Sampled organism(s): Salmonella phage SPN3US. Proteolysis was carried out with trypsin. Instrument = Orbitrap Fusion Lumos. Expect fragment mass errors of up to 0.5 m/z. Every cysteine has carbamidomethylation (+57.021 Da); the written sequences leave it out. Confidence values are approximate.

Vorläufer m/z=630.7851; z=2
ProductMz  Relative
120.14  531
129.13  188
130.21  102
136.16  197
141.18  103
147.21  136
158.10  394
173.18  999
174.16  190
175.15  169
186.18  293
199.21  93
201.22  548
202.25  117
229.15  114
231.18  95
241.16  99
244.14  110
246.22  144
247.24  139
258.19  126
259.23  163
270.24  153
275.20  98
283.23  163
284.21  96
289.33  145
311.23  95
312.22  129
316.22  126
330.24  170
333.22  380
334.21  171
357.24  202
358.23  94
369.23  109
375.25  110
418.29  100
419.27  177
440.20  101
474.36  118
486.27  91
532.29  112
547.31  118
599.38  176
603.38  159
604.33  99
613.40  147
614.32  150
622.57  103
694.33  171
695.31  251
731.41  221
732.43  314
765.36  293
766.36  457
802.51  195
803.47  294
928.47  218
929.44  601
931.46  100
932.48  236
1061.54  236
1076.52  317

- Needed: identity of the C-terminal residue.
  Arginine (R).

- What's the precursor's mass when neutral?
  First m/z − 1.00728, then × 2: 1259.556 Da.

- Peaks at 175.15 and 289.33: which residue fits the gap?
  Gap: 114.18 | Match: asparagine (N) | Residue mass: 114.04

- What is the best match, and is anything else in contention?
  NAFYAFEENR
Reliability: very strong

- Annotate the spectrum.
  175.15: y1
289.33: y2
418.29: y3
547.31: y4
694.33: y5
765.36: y6
928.47: y7
186.18: b2
333.22: b3
316.22: b3-NH3
158.10: a2
120.14: immonium F
136.16: immonium Y

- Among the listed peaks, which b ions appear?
  b2 and b3.

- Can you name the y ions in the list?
  y1, y2, y3, y4, y5, y6 and y7.

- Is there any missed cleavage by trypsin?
  No.